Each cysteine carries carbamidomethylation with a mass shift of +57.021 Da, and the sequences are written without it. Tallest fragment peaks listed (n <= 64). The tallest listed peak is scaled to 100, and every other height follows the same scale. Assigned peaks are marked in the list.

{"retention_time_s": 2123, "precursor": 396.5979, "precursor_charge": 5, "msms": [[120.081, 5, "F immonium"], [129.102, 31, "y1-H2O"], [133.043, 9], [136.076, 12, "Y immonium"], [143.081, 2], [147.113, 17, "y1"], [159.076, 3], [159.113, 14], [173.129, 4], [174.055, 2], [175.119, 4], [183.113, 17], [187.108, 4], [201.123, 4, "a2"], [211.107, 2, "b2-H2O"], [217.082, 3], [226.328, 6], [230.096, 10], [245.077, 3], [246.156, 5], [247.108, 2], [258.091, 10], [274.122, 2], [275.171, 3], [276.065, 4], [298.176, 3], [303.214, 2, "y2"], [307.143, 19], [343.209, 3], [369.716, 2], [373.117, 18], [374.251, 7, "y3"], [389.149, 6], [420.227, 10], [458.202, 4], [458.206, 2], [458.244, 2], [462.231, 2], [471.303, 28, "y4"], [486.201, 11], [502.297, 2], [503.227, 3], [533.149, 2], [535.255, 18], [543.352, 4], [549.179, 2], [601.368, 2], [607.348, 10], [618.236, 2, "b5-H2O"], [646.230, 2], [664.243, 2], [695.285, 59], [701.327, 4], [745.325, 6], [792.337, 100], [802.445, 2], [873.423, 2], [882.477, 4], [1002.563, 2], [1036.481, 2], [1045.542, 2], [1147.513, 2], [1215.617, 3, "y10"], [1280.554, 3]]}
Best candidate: EVDEYKNFRPDDPARK
Posterior probability: 0.90
Modified residues: none | Elemental formula: C86H131N25O29 | Monoisotopic mass: 1977.9545 Da | Mass error: -0.7 ppm | Intensity explained: 21% | Bond coverage: 5 of 15 | Protein: Dynamin-1 (Dnm1, P21575) | Residues: 310-325 | Precursor neutral mass: 1977.953 Da

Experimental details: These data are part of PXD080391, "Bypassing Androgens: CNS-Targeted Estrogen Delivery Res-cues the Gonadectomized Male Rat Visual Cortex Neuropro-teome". The sample was taken from Rattus norvegicus. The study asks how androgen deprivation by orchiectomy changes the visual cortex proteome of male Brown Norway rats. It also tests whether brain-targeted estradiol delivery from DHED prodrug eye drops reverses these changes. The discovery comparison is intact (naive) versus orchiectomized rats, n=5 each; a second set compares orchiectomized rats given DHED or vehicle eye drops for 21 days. Visual cortex homogenized in 8 M urea, reduced, alkylated, trypsin digested, C18 cleanup; nanoLC on PepMap Neo C18 with Orbitrap Exploris 480, positive mode, DDA (90 min gradient) and DIA (60 min, variable 8 m/z windows). Sample details: strain: Brown Norway; material: visual cortex; treatment: orchiectomy. The peptides result from digestion with trypsin. Instrument used: Orbitrap Exploris 480.